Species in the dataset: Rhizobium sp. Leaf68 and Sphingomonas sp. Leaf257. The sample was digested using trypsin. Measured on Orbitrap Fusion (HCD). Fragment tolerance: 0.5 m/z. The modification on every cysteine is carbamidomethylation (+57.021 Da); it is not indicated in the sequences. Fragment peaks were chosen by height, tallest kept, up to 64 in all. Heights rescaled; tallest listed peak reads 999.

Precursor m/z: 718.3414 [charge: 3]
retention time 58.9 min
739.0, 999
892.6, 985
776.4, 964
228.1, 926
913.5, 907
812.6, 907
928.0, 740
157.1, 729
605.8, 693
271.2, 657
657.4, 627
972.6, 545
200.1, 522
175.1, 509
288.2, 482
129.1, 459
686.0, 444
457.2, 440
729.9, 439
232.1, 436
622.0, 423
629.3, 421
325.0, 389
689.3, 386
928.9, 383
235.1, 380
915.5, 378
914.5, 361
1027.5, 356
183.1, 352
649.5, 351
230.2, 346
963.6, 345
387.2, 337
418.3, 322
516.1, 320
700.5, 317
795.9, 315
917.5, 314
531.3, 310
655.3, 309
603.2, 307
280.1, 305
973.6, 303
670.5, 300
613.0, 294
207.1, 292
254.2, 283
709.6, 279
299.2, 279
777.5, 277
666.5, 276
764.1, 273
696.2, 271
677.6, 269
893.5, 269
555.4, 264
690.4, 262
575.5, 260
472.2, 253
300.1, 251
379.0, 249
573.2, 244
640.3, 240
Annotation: 175.1 y1, 232.1 y2, 418.3 y4, 531.3 y5, 689.3 y7, 776.4 y8, 913.5 y9, 622.0 y12^2, 657.4 y13^2, 739.0 y14^2, 812.6 y15^2, 892.6 y16^2, 928.0 y17^2, 963.6 y18^2, 666.5 y19^3, 1027.5 y20^2, 157.1 b2, 228.1 b3, 299.2 b4, 555.4 b11-H2O^2, 129.1 a2, 200.1 a3, 613.0 y12-H2O^2 or y17-H2O^3, 777.5 y8 isotope, 914.5 y9 isotope
Sequence: VGAAACFYATDIHSGTLGEGR
Confidence: very strong, 99%
Mods: only the fixed ones | Formula: C92H141N27O31S | Share of listed intensity explained: 50% | Order not shown by the fragments: T10-I12, G15-T16, G18-E19